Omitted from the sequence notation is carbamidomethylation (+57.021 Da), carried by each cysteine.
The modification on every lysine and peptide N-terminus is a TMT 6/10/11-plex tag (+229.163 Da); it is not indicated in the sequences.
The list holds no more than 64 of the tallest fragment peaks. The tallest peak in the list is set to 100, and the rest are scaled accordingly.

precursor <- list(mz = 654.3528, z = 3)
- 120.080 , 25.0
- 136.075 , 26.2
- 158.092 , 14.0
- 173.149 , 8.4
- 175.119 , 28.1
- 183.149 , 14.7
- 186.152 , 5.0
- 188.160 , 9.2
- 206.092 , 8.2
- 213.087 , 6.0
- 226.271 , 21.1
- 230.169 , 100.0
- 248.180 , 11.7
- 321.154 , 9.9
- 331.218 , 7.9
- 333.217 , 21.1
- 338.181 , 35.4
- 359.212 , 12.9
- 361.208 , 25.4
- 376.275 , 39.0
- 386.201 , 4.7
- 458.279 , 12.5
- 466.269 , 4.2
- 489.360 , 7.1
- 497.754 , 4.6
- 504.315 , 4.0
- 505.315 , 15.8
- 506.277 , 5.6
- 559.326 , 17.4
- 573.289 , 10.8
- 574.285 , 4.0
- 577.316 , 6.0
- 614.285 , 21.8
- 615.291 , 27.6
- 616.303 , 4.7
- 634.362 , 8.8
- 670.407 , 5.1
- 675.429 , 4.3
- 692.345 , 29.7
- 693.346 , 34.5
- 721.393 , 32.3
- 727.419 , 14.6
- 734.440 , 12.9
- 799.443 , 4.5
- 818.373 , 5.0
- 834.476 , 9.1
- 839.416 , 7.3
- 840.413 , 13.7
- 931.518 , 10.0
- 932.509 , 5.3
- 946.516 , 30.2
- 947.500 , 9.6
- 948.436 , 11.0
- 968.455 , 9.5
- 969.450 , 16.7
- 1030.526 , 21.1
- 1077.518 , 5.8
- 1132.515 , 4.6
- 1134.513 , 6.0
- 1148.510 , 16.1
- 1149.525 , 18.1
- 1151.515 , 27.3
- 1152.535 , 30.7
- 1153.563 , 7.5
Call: LDTPATSDPLSEEK (99%)
Modifications: only the fixed ones
Elemental formula: C79[13C]8H143N17[15N]2O31
Theoretical neutral mass: 1960.0406 Da
Cleavages seen: 9 of 13
Protein match: E3 ubiquitin-protein ligase RNF10 (RNF10, Q8N5U6)
Position in protein: 776-789
Taxon: Homo sapiens
Neutral mass: 1960.037 Da
Fragment annotation: whole tag (230.17), y1 (376.28), b2 (458.28), y6^2 (466.27), y2 (505.32), b3 (559.33), y3 (634.36), y11-17^2 (693.35), y4 (721.39), b5 (727.42), y5 (834.48), y6 (931.52), b8 (1030.53)

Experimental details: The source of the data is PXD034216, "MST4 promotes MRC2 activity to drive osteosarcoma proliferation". The specimen is from Homo sapiens. The protein sample was treated with trypsin for digestion. Mass spectrometer: Orbitrap Fusion. Fragmentation method: HCD.